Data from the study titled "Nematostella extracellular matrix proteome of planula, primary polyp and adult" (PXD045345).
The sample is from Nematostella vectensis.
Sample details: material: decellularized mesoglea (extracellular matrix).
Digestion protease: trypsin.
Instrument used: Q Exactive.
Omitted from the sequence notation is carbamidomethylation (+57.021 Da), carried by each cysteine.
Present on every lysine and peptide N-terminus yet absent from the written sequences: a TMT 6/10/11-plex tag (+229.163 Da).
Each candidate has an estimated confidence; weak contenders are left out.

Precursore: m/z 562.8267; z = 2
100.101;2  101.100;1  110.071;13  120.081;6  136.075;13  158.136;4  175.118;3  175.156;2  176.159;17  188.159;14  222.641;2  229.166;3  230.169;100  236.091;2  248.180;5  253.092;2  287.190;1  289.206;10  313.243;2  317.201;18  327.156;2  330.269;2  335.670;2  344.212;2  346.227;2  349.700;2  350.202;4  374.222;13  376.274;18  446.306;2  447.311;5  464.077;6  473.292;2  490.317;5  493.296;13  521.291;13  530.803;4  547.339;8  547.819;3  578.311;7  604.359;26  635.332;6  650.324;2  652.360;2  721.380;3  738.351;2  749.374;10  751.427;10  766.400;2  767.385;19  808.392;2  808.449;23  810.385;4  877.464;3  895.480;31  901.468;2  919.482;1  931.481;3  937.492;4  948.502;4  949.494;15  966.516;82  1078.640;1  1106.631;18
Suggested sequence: SGFGGNK 0.99
Modified residues: only the fixed ones
Elemental formula: C44[13C]8H83N11[15N]2O14
Theoretical neutral mass: 1123.6392 Da
Error: -0.3 ppm
Backbone bonds with an ion: 6 of 6
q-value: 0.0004
From protein: AAA+ ATPase domain-containing protein (NEMVEDRAFT_v1g245829, A7SK91)
Measured neutral mass: 1123.639 Da
Residues whose order the peaks leave open: none
Ion assignments: {"imm. F": 120.081, "tag ion": 230.169, "a1": 289.206, "b1": 317.201, "a2": 346.227, "b2": 374.222, "y1": 376.274, "y2-NH3": 473.292, "y2": 490.317, "a3": 493.296, "b3": 521.291, "y3": 547.339, "b4": 578.311, "y4": 604.359, "b5": 635.332, "a6": 721.380, "b6": 749.374, "y5": 751.427, "y6": 808.449}